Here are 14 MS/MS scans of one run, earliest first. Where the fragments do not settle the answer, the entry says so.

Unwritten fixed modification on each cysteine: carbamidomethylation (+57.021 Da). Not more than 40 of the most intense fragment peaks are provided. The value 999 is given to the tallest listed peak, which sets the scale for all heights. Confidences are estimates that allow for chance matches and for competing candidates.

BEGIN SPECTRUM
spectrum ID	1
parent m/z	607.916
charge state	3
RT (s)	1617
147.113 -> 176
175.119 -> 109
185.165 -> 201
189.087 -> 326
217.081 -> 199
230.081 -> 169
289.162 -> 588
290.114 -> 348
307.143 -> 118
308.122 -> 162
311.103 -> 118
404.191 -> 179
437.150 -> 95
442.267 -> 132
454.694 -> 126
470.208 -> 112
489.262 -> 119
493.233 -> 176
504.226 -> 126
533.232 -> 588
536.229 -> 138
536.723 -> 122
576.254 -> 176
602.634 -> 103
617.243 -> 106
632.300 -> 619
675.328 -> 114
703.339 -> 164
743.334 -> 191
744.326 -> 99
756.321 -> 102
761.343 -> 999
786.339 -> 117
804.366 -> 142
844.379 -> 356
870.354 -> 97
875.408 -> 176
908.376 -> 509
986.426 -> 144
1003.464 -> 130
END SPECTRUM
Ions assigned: no ion series assigned
Suggested sequence: not identified
Part of the spectrum fits: GSYM[Oxidation]EVEDNR [z=2] - y1 = 175.119, y2 = 289.162, b3 = 308.122, y3 = 404.191, y4 = 533.232, y5 = 632.300, y6 = 761.343, y7 = 908.376

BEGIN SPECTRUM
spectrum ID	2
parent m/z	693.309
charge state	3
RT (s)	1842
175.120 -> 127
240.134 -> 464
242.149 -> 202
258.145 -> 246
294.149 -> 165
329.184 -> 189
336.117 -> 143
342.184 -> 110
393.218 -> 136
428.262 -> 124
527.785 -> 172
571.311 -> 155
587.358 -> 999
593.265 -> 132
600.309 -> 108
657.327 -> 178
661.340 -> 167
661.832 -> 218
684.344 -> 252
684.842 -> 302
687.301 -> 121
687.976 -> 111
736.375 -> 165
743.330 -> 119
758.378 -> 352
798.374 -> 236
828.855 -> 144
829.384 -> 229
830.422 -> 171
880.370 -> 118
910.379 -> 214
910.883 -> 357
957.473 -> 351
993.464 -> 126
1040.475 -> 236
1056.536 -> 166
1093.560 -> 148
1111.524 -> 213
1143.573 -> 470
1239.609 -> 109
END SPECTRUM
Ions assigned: no ion series assigned
Suggested sequence: no confident match
Part of the spectrum fits: LQSVQATGPSSPGR [z=2] - y1 = 175.120, b2 = 242.149, b3 = 329.184, y6 = 600.309, y7 = 657.327, y8 = 758.378, y10 = 957.473, b11 = 1056.536, y12 = 1143.573

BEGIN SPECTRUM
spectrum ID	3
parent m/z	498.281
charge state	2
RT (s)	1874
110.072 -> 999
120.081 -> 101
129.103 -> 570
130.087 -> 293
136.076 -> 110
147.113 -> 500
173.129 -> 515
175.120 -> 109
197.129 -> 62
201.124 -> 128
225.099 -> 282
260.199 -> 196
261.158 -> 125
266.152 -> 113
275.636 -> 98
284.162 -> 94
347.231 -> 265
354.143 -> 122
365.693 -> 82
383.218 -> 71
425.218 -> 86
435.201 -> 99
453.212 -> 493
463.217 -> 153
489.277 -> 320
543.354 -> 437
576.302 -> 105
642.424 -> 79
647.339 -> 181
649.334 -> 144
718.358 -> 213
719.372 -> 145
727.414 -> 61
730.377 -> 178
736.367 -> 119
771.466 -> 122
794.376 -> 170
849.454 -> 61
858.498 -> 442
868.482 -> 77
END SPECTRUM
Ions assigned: Imm-H = 110.072, y1-H2O = 129.103, y1-NH3 = 130.087, y1 = 147.113, y2 = 260.199, prec-H2O²⁺ = 489.277, b7-H2O = 718.358, b7 = 736.367, b8 = 849.454, y8 = 858.498
Suggested sequence: HVLADEALK, 25%; alternatively GVMTLFSIK, 5%
More than one peptide fits the precursor and some of the fragments.

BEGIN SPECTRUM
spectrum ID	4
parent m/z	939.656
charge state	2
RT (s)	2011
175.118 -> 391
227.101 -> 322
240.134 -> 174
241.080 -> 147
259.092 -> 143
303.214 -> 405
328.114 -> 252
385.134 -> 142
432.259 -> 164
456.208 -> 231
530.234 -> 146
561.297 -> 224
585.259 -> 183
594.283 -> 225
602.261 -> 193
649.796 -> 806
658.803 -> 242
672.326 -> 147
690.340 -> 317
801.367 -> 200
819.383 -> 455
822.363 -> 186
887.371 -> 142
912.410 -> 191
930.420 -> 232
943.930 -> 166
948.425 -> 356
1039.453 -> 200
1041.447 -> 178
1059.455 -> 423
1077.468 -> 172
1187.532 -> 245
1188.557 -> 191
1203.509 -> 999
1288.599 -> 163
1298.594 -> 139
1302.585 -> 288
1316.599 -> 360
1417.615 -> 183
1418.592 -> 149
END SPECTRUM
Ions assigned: no ion series assigned
Suggested sequence: unidentified

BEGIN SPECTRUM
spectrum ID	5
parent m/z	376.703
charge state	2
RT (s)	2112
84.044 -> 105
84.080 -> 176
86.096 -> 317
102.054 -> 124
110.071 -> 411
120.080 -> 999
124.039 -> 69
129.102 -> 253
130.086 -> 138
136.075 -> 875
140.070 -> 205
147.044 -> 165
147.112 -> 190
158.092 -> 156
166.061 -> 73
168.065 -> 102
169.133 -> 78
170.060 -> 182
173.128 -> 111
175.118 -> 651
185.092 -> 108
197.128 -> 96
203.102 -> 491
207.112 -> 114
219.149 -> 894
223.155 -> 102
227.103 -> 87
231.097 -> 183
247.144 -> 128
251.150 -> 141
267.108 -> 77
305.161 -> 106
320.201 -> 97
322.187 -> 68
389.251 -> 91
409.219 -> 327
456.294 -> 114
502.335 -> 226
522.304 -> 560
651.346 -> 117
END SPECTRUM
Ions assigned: no ion series assigned
Suggested sequence: unassigned

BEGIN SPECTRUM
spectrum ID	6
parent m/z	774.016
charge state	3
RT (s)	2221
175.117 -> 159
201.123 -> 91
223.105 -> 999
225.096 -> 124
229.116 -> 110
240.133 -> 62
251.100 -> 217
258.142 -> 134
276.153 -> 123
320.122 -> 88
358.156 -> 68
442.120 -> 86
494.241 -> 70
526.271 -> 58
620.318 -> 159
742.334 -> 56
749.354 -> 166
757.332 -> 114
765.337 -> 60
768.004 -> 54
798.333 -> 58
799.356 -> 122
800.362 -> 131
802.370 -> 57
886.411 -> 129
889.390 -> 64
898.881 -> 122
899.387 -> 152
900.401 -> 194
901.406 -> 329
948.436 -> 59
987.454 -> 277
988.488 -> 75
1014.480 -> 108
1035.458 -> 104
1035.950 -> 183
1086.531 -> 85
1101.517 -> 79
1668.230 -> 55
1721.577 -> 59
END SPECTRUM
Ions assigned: no ion series assigned
Suggested sequence: not identified

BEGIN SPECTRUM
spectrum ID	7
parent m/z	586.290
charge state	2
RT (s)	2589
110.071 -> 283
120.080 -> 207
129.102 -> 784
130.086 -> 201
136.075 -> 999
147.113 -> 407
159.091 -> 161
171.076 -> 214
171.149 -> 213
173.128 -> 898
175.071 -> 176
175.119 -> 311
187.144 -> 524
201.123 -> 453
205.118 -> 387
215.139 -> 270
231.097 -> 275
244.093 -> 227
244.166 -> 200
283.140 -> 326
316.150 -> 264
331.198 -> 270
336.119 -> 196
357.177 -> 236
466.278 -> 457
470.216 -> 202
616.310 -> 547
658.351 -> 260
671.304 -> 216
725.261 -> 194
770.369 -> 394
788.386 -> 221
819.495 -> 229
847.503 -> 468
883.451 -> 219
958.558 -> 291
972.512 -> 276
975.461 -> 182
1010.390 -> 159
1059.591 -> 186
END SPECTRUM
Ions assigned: no ion series assigned
Suggested sequence: no confident match

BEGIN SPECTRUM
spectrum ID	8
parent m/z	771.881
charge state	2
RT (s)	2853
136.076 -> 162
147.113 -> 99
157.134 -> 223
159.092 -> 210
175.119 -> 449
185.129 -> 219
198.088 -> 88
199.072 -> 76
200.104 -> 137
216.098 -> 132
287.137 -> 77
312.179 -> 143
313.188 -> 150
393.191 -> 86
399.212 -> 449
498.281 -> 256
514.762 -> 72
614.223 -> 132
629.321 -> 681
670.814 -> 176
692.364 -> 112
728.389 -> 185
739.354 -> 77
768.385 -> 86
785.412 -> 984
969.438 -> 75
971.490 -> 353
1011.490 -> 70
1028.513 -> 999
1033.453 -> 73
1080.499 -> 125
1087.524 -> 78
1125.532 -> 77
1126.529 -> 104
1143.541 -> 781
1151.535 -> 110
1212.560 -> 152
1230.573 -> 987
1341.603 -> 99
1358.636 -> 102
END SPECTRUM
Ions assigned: no ion series assigned
Suggested sequence: unassigned

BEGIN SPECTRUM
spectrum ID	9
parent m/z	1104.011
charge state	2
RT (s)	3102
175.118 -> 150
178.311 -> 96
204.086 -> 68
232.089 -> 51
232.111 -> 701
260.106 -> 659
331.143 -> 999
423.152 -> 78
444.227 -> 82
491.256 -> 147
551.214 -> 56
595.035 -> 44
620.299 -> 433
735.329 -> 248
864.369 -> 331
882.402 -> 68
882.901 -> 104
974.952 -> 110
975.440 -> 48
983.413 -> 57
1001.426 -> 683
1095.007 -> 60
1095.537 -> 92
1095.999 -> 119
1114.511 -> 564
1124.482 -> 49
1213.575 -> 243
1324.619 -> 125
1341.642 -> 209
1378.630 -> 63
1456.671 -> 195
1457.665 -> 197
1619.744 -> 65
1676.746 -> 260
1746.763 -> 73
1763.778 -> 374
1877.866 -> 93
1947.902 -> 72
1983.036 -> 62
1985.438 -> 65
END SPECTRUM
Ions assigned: no ion series assigned
Suggested sequence: no confident match

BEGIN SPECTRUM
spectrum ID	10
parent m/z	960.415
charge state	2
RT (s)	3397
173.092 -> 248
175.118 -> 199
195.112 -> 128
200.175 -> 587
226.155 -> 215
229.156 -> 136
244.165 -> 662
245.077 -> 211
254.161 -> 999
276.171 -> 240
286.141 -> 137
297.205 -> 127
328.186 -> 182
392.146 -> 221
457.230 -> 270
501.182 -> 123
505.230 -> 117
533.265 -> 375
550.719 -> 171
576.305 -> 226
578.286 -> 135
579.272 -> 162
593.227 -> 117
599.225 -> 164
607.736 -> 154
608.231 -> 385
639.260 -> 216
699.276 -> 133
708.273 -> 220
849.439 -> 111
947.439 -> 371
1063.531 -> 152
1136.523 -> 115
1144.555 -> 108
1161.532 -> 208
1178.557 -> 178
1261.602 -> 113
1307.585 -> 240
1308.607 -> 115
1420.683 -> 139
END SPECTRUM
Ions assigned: no ion series assigned
Suggested sequence: unidentified

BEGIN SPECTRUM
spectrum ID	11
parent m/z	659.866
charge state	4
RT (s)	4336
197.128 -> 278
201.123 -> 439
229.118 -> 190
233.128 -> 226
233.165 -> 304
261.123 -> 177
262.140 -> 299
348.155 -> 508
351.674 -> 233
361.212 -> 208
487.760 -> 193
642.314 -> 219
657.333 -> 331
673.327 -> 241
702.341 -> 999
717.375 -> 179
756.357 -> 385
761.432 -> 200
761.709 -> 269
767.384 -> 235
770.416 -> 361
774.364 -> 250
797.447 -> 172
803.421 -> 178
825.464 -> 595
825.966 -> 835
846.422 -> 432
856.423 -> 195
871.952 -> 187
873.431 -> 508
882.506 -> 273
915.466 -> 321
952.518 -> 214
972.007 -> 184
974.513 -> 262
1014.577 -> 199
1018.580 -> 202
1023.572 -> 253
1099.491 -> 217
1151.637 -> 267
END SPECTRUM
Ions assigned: no ion series assigned
Suggested sequence: unidentified

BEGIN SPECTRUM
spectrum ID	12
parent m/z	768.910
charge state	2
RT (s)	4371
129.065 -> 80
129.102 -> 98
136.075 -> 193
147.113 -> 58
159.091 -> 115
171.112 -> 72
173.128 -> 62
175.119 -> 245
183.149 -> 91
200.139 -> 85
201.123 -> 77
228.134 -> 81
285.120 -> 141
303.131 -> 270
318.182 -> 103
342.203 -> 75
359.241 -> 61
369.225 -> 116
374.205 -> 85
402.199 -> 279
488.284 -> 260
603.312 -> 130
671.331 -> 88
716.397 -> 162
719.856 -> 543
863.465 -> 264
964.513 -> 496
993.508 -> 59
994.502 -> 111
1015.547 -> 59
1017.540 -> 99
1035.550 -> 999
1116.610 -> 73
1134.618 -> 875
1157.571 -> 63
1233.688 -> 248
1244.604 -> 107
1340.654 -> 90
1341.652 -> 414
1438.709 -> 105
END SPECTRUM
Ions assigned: no ion series assigned
Suggested sequence: no confident match
Part of the spectrum fits: SSQVVATFLDELAR [z=2] - y1 = 175.119, b3 = 303.131, y3 = 359.241, b4 = 402.199, y4 = 488.284, y5 = 603.312, y6 = 716.397, y7 = 863.465, y8 = 964.513, y9 = 1035.550, y10 = 1134.618, y11 = 1233.688

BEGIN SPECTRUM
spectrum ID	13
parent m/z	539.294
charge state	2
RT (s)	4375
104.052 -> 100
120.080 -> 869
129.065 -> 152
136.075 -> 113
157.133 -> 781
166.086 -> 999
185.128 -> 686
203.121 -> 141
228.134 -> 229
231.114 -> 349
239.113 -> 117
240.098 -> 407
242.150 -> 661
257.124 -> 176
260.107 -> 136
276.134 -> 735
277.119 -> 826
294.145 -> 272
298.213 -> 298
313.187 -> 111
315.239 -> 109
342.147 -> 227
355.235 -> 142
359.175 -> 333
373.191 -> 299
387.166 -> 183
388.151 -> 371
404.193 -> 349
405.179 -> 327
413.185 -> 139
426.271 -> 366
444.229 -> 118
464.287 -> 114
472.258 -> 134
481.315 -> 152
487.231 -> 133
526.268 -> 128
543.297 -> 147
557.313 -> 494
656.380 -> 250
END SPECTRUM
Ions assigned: no ion series assigned
Suggested sequence: none found

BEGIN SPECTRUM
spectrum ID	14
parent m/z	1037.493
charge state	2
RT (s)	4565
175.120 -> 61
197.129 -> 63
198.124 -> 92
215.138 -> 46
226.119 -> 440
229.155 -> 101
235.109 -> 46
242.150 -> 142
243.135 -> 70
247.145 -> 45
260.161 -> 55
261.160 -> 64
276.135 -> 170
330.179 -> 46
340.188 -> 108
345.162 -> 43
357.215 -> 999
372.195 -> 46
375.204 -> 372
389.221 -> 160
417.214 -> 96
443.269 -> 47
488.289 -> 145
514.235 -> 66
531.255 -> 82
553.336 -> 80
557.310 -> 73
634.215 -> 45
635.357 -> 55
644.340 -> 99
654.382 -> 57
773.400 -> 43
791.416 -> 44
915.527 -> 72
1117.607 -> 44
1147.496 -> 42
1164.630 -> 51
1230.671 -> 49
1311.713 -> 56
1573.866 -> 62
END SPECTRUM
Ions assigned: y2-H2O = 242.150, y2-NH3 = 243.135, y2 = 260.161, y3-NH3 = 340.188, int(CAI) = 345.162, y3 = 357.215, y5 = 553.336, b6 = 634.215, y6 = 654.382, b11 = 1147.496
Suggested sequence: GTDECAIESIAMAATPVPQL, 90%
PTMs: only the fixed ones
Calculated monoisotopic mass: 2072.9758 Da
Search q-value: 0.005
From protein: Dipeptidyl peptidase 1 (CTSC, A0A6J2BXR8)
Residues: 442-461
Taxon: Zalophus californianus

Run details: The biological material was derived from Zalophus californianus. Proteomics of cerebrospinal fluid from stranded California sea lions to find candidate biomarkers of domoic acid toxicosis. Animals were grouped as acute toxicosis (n=8), chronic toxicosis (n=19) or no toxicosis (n=13), with 40 post-mortem CSF samples analysed label-free. Experimental condition: material: cerebrospinal fluid; setting: stranded animals in rehabilitation, collected post-mortem. Enzyme used for proteolysis: trypsin. Acquisition was done on Orbitrap Fusion Lumos.